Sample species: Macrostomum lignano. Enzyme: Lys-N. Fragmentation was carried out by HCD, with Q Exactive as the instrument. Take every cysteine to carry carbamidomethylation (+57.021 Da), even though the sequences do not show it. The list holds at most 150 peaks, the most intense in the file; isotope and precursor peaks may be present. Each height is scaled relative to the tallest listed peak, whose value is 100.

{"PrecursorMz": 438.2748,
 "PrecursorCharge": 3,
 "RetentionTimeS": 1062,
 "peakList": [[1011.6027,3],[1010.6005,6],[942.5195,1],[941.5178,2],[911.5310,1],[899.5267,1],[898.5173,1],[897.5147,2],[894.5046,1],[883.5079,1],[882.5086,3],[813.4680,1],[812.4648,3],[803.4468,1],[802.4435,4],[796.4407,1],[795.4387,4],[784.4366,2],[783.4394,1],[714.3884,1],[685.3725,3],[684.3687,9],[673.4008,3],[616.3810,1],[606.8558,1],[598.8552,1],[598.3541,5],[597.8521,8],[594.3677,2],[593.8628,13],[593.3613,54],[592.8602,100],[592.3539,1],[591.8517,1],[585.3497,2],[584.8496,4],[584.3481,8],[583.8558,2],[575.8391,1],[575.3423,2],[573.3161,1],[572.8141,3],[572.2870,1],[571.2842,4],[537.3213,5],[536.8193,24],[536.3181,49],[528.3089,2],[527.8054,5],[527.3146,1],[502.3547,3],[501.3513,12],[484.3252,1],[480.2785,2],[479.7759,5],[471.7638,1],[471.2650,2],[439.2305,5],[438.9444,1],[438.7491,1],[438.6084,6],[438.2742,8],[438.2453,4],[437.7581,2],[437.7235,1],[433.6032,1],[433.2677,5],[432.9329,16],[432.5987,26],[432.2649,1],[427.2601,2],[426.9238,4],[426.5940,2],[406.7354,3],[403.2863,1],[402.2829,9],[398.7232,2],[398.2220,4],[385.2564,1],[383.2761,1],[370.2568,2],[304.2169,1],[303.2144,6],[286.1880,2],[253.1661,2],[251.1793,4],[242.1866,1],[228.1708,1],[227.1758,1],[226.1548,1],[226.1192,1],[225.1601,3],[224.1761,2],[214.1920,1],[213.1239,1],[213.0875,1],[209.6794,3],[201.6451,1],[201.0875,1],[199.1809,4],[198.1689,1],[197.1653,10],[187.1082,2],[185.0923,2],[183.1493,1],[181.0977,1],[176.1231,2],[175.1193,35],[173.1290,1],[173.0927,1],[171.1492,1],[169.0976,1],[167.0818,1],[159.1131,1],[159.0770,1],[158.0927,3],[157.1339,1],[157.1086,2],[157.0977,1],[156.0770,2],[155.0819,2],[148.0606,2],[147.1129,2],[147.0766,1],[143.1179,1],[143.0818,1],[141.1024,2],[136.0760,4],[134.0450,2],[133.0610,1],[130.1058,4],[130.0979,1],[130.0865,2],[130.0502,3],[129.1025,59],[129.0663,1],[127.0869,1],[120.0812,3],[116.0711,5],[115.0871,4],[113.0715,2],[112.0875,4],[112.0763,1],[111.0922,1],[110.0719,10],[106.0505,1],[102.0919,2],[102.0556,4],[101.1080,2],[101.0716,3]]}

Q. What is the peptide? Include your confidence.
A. KLIREGDVVKR (99%)

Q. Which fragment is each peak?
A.
- 175.1193: y1
- 303.2144: y2
- 402.2829: y3
- 201.6451: y3 2+
- 501.3513: y4
- 251.1793: y4 2+
- 616.3810: y5
- 673.4008: y6
- 802.4435: y7
- 479.7759: y8 2+
- 536.3181: y9 2+
- 592.8602: y10 2+
- 242.1866: b2
- 812.4648: b7
- 406.7354: b7 2+
- 911.5310: b8
- 1010.6005: b9
- 157.1086: y1-H2O
- 158.0927: y1-NH3
- 286.1880: y2-NH3
- 385.2564: y3-NH3
- 484.3252: y4-NH3
- 784.4366: y7-H2O
- 941.5178: y8-NH3
- 471.2650: y8-NH3 2+
- 527.3146: y9-H2O 2+
- 527.8054: y9-NH3 2+
- 583.8558: y10-H2O 2+
- 584.3481: y10-NH3 2+
- 224.1761: b2-H2O
- 225.1601: b2-NH3
- 795.4387: b7-NH3
- 398.2220: b7-NH3 2+
- 894.5046: b8-NH3
- 101.1080: a1
- 214.1920: a2
- 432.5987: parent-NH3 3+
- 438.2742: parent 3+
- 199.1809: internal LI-CO
- 227.1758: internal LI
- 228.1708: internal VK
- 383.2761: internal LIR
- 102.0556: imm E
- 112.0875: imm R-NH3
- 176.1231: y1 isotope
- 304.2169: y2 isotope
- 398.7232: b7-NH3 2+ isotope
- 403.2863: y3 isotope
- 432.9329: parent-NH3 3+ isotope
- 433.2677: parent-NH3 3+ 2nd isotope
- 433.6032: parent-NH3 3+ 3rd isotope
- 438.6084: parent 3+ isotope
- 438.9444: parent 3+ 2nd isotope
- 471.7638: y8-NH3 2+ isotope
- 480.2785: y8 2+ isotope
- 502.3547: y4 isotope
- 528.3089: y9-NH3 2+ isotope
- 536.8193: y9 2+ isotope
- 537.3213: y9 2+ 2nd isotope
- 584.8496: y10-NH3 2+ isotope
- 585.3497: y10-NH3 2+ 2nd isotope
- 593.3613: y10 2+ isotope
- 593.8628: y10 2+ 2nd isotope
- 594.3677: y10 2+ 3rd isotope
- 796.4407: b7-NH3 isotope
- 803.4468: y7 isotope
- 813.4680: b7 isotope
- 942.5195: y8-NH3 isotope
- 1011.6027: b9 isotope

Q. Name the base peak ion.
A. m/z 592.8602 is y10 2+: the last 10 residues (LIREGDVVKR), charge 2+.

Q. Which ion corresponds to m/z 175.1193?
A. The ion observed at m/z 175.1193 is y1. It represents the last residue (R), charge 1+.

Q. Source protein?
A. AAA domain-containing protein (A0A1I8GVT8), residues 1629 to 1639 (not unique: other genes encoding it, 6).

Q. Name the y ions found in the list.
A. y1, y2, y3, y4, y5, y6, y7, y8, y9 and y10.